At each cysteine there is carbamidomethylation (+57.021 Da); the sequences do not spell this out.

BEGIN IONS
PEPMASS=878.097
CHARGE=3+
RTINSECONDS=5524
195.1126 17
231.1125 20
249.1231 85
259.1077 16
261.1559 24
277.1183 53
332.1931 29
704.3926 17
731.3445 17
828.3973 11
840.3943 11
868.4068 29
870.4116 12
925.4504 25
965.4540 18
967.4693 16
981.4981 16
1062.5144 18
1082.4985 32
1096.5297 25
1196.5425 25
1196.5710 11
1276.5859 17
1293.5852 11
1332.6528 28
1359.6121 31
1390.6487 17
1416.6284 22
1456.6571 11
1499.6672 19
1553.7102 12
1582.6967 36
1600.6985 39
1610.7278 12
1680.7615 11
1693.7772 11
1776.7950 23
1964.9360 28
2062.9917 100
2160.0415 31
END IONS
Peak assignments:
y2+: 261.1559
y3+: 332.1931
y7+: 704.3926
y9+: 981.4981
y10+: 1096.5297
y12+: 1332.6528
y18+: 2062.9917
y19+: 2160.0415
b2+: 277.1183
b2-H2O+: 259.1077
a2+: 249.1231
int. PP: 195.1126
int. PPIEYM: 731.3445
Candidate sequences:
* EFVPPPPIEYMHVDNYGTTIANK	90%
PTMs: none | Formula: C121H178N28O36S | Intensity explained: 46% | Backbone bonds with an ion: 9 of 22 | Protein: Cytosol aminopeptidase domain-containing protein (g.27273, A0A1B6GLC1) | Location: 380-402 | Neutral mass: 2631.269 Da | Order taken from the database: E1-F2, V3-P4, P6-M11, H12-V13, N15-Y16, G17-I20, N22-K23

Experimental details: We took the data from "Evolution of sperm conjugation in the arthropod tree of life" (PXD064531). The sample: organism: Cuerna striata; material: spermatostyles (pooled from several males); extract: SDS-PAGE gel slice, in-gel tryptic digest; fraction: gel slice 3. The enzyme used for digestion was trypsin. For these measurements the instrument was Orbitrap Fusion Lumos.